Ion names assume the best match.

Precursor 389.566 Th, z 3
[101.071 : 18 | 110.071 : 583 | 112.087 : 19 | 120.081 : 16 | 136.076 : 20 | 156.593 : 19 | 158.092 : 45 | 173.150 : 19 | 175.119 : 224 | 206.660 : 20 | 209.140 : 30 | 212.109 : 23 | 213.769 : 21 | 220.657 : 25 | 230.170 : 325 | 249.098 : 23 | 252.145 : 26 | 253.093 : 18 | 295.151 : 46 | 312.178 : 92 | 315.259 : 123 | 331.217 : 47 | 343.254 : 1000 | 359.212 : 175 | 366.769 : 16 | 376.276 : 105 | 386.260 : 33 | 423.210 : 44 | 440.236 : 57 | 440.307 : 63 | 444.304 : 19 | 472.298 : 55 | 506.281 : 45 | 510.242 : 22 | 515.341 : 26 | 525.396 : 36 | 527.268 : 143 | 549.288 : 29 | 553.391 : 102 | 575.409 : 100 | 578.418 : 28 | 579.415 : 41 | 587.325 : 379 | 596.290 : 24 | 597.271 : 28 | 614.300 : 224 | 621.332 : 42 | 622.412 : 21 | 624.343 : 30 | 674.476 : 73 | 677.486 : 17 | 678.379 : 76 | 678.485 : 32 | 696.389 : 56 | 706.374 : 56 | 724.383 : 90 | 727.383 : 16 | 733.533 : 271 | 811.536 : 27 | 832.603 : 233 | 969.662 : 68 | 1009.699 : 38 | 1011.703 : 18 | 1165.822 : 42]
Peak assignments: {"175.119": "y1 +R", "312.178": "y2 +H", "156.593": "y2^2+", "440.236": "y3 +Q", "527.268": "y4 +S", "614.300": "y5 +S", "727.383": "y6 +L", "343.254": "b1 +(tmt)-L", "440.307": "b2 +P", "553.391": "b3 +L", "158.092": "y1-NH3", "295.151": "y2-NH3", "423.210": "y3-NH3", "212.109": "y3-NH3^2+", "510.242": "y4-NH3", "596.290": "y5-H2O", "597.271": "y5-NH3", "622.412": "b4-H2O", "315.259": "a1", "525.396": "a3", "101.071": "imm Q", "110.071": "imm H", "112.087": "imm R-NH3", "230.170": "intact tag"}
Suggested sequence: (tmt)-LPLSSQHR
Posterior probability: 0.99
Molecular formula: C48[13C]4H88N15[15N]O14; Matched intensity: 57%; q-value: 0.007; Taxon: Homo sapiens; Observed mass: 1165.676 Da; Peptide ends: one end was not made by the enzyme

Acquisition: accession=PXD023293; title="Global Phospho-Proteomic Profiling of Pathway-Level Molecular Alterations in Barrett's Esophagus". The sample was prepared from Homo sapiens. Sample details: material: esophageal biopsy; multiplexed: Barrett's esophagus, paired adjacent normal and non-Barrett's control biopsies. enzyme=trypsin. The mass spectrometer was Q Exactive HF-X. Charge deconvolution was applied to those fragments whose charge was readable.